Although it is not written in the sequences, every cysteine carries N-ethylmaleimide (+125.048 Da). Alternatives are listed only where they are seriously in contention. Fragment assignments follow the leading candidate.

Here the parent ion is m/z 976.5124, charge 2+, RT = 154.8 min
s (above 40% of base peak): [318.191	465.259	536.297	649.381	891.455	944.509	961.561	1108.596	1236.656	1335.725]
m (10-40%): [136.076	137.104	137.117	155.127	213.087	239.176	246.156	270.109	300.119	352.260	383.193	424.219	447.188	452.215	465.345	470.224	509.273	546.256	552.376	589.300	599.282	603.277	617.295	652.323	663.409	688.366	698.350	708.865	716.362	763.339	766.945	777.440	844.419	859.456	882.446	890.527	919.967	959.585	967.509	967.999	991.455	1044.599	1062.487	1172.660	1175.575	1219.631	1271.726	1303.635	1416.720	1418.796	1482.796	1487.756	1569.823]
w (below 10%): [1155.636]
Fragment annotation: {"y(10)": 1236.656, "y(3)": 465.259, "y(15)++": 891.455, "y(11)": 1335.725, "y(2)": 318.191, "y(4)": 536.297, "y(9)": 1108.596, "y(5)": 649.381, "y(8)": 961.561, "parent-CH4SO++": 944.509, "y(6)": 777.440, "y(10)-CH4SO": 1172.660, "internal-PD": 213.087, "b(4)": 383.193, "b(7)": 716.362, "internal-GPD": 270.109, "b(6)-H2O": 599.282, "y(1)": 155.127, "y(7)": 890.527, "y(16)++": 919.967, "y(11)-CH4SO": 1271.726, "y(12)": 1482.796, "y(13)": 1569.823, "b(6)": 617.295, "y(10)-NH3": 1219.631, "b(7)-H2O": 698.350, "imm Y": 136.076, "a(7)": 688.366, "internal-PDS": 300.119, "parent-NH3++": 967.999, "y(15)-CH4SO++": 859.456, "y(9)-CH4SO": 1044.599, "b(12)": 1303.635, "a(6)": 589.300, "b(10)": 1062.487, "b(8)": 844.419, "y(1)-H2O": 137.117, "b(14)": 1487.756, "b(13)": 1416.720, "b(11)": 1175.575, "b(5)": 470.224, "internal-PDSFV": 546.256, "y(12)-CH4SO": 1418.796, "b(9)": 991.455, "parent-H2O++": 967.509, "internal-PDSF": 447.188, "y(15)-H2O++": 882.446, "b(5)-H2O": 452.215}
Putative peptide: LGPDSFVQM[Oxidation]ALQLAFYK[Label:13C(6)15N(2)] [very high, 99%]
Mods: oxidation on M9 and a heavy SILAC label on K17
Matched intensity: 85%
Cleavages seen: 15 of 16
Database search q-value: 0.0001
Observed mass: 1951.010 Da

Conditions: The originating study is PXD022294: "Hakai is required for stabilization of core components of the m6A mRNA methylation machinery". The origin of the sample is Drosophila melanogaster. The sample: strain: S2R+; material: cells; silac mix: Hakai knockdown (heavy) vs lacZ control knockdown (light), forward. Protease used: trypsin. Instrument: Q Exactive Plus (fragmentation by HCD).